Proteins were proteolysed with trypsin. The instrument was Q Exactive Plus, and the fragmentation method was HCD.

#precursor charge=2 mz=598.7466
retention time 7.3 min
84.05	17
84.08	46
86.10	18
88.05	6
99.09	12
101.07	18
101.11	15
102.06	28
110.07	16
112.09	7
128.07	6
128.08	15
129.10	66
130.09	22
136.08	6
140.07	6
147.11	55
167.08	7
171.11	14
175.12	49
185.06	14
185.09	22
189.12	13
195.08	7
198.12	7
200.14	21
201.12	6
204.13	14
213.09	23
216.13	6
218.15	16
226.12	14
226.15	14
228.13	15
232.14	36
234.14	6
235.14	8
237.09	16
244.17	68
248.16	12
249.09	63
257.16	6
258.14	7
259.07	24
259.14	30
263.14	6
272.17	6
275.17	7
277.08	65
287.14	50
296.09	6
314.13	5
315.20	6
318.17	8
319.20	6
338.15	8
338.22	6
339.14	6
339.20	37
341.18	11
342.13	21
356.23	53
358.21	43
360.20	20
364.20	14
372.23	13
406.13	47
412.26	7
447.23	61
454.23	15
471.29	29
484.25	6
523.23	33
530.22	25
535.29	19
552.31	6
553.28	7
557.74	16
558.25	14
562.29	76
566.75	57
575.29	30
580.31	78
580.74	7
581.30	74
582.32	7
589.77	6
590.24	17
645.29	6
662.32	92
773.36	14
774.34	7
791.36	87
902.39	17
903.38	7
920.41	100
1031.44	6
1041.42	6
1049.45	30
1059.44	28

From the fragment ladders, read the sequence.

The precursor m/z of 598.7466 at charge 2+ translates to a neutral mass of 1195.479 Da.

From the C-terminus, the y series, with water plus one proton (19.018) as its origin:
y1 175.12: +156.10 = R
y2 232.14: +57.02 = G
y3 360.20: +128.06 = Q
y4 447.23: +87.03 = S
y5 575.29: +128.06 = Q
y6 662.32: +87.03 = S
y7 791.36: +129.04 = E
y8 920.41: +129.05 = E
y9 1049.45: +129.04 = E
Spacing between the final y ion and MH+: 147.04 = M(+15.99)

b series (read from the N-terminus; start 1.007, a proton):
b2 277.08: +276.07 = tentatively E + M(+15.99), order unknown
b3 406.13: +129.05 = E

Result: M[Oxidation]EEESQSQGR, 1195.478 Da (calculated).

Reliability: 0.99
Assignments: 175.12: y1, 232.14: y2, 360.20: y3, 447.23: y4, 575.29: y5, 662.32: y6, 791.36: y7, 920.41: y8, 1049.45: y9, 277.08: b2, 406.13: b3, 645.29: y6-NH3, 773.36: y7-H2O, 774.34: y7-NH3, 902.39: y8-H2O, 903.38: y8-NH3, 1031.44: y9-H2O, 213.09: b2-CH4SO, 259.07: b2-H2O, 342.13: b3-CH4SO, 249.09: a2, 566.75: precursor-CH4SO++, 590.24: precursor-NH3++, 84.05: immonium E-H2O, 101.07: immonium Q, 102.06: immonium E, 112.09: immonium R-NH3